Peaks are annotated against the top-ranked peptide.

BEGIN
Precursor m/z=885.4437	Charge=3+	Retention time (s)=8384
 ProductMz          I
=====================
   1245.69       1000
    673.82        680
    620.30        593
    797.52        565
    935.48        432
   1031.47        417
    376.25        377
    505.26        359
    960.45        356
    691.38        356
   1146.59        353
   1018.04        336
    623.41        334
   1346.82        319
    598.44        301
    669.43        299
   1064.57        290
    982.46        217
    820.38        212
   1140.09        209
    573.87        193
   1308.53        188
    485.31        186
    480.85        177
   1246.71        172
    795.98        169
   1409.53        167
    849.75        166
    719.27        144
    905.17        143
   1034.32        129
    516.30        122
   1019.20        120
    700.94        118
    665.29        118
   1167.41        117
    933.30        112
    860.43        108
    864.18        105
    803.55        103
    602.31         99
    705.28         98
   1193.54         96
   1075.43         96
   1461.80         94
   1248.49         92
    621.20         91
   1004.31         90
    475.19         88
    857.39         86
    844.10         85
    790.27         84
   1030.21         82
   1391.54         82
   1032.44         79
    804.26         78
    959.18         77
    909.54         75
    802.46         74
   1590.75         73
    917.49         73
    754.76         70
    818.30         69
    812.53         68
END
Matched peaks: {"y1 +K[TMT6plex]": 376.25, "y2 +E": 505.26, "y3 +D": 620.30, "y4 +A": 691.38, "y5 +E": 820.38, "y6 +D": 935.48, "y7 +E": 1064.57, "y8 +E": 1193.54, "y9 +D": 1308.53, "y10 +T": 1409.53, "y10++": 705.28, "y11++ +V": 754.76, "y12++ +D": 812.53, "b3 +[TMT6plex]-AAL": 485.31, "b4 +L": 598.44, "b5 +A": 669.43, "b6 +Q": 797.52, "b7 +Y": 960.45, "b7++": 480.85, "b8 +A": 1031.47, "b8++": 516.30, "b9 +D": 1146.59, "b10 +V": 1245.69, "b10++": 623.41, "b11 +T": 1346.82, "b11++": 673.82, "b12 +D": 1461.80, "b13 +E": 1590.75, "b13++": 795.98, "b14++ +E": 860.43, "b16++ +DE": 982.46, "b17++ +A": 1018.04, "b18++ +D": 1075.43, "b19++ +E": 1140.09, "y3-H2O": 602.31, "y5-H2O": 802.46, "y6-H2O": 917.49, "y10-H2O": 1391.54, "y3 isotope": 621.20, "b8 isotope": 1032.44, "b10 isotope": 1246.71}
Peptide: [TMT6plex]-AALLAQYADVTDEEDEADEK[TMT6plex]
Certainty: very strong, 99%
Modified residues: a TMT 6/10/11-plex tag on the N-terminus and a TMT 6/10/11-plex tag on K20
Molecular formula: C108[13C]8H182N24[15N]2O44
Calculated monoisotopic mass: 2653.3012 Da
Precursor error: +3.0 ppm
Explained intensity: 81%
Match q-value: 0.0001
Protein: Coiled-coil domain-containing protein 43 (CCDC43, Q96MW1)
Organism: Homo sapiens
Stretches of unproven order: A1-L3

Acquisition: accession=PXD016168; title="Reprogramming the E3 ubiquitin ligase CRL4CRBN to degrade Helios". The specimen is from Homo sapiens. Sample details: run type: fraction series; strain: Jurkat; material: cells; health: T-cell acute lymphoblastic leukemia cell line; time: 4 hours; tmt channels: vehicle (DMSO) x3, ALV1 1 µM, ALV2 1 µM; fraction: 3. Digestion of the proteins employed trypsin. The peptide ions were fragmented by CID; the mass spectrometer was Orbitrap Fusion Lumos. Expect fragment mass errors of up to 0.5 m/z.